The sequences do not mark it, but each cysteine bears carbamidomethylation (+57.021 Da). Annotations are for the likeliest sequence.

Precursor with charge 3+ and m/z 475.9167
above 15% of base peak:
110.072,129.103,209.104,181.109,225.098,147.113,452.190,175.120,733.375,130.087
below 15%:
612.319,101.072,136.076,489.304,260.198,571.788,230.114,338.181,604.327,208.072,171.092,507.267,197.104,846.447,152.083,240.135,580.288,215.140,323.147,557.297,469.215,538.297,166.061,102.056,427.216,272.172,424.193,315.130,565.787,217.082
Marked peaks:
- 147.113: y1 +K
- 260.198: y2 +L
- 489.304: y4 +TQ
- 604.327: y5 +D
- 733.375: y6 +E
- 209.104: b2 +HA
- 323.147: b4 +GG
- 452.190: b5 +E
- 580.288: b6 +K
- 129.103: y1-H2O
- 130.087: y1-NH3
- 338.181: b7-H2O^2
- 181.109: a2
- 424.193: a5
- 217.082: DT internal
- 230.114: TQ internal
- 315.130: AGGE internal
- 101.072: imm Q
- 102.056: imm E
- 110.072: imm H
Top candidate: HAGGEKLEDTQLK, very strong, 99%
Monoisotopic mass: 1424.7260 Da
Cleavages seen: 9 of 12
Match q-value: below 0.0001
Taxon: Neurospora crassa
Observed mass: 1424.728 Da
Order not shown by the fragments: H1-A2, T10-Q11

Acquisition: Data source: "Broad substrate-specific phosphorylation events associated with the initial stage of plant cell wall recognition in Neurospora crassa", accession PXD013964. Sample organism: Neurospora crassa. Sample conditions: strain: FGSC 2489; genotype: wild type; medium: Vogel's salts, pre-grown on 2% sucrose; treatment: cellobiose; dose: 0.5%; time: 2 minute. Proteins were subjected to digestion with trypsin. Recorded on Q Exactive.